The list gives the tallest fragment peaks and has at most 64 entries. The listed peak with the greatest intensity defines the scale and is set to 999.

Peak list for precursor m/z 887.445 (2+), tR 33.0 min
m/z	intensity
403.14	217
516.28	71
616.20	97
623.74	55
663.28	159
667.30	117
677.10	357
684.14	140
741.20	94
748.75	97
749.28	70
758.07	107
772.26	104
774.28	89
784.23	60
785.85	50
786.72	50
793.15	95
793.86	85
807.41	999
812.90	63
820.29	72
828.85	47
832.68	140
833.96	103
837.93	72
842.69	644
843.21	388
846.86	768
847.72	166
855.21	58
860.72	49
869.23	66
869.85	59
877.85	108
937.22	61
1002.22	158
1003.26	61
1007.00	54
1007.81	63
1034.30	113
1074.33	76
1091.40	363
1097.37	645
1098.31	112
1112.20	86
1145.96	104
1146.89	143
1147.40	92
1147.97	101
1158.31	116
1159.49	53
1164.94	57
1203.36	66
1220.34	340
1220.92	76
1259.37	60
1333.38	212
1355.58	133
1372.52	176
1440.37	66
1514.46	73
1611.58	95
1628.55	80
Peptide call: FWDLDPEVRPTSAVAA - very strong
Formula: C81H120N20O25
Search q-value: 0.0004
From protein: Apolipoprotein C-III (APOC3, P02656)
Residues: 84-99
Organism: Homo sapiens
Precursor neutral mass: 1772.875 Da
Peptide ends: one end was not made by the enzyme
Order not fixed by the main ion series: F1-W2, L4-D5, E7-V8, P10-A13
Fragment assignments:
- y7, 616.20
- y13^2, 663.28
- b5, 677.10
- y8, 772.26
- b6, 774.28
- b14^2, 807.41
- b15^2, 842.69
- b8, 1002.22
- b8 isotope, 1003.26
- y11, 1097.37
- y11 isotope, 1098.31
- b9, 1158.31
- b9 isotope, 1159.49
- y14, 1440.37
- b13, 1514.46

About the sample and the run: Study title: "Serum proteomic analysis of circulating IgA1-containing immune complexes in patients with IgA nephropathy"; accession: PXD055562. Sample: Homo sapiens. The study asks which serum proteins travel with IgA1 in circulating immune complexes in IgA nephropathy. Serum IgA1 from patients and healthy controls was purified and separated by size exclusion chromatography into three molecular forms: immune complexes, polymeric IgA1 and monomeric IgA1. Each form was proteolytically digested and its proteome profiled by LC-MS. Experimental condition: material: blood serum; extract: IgA1 immune complex fraction. Protease: trypsin. The spectra were recorded on LTQ Orbitrap Velos. Fragment masses are of low resolution, good to about 0.5 m/z.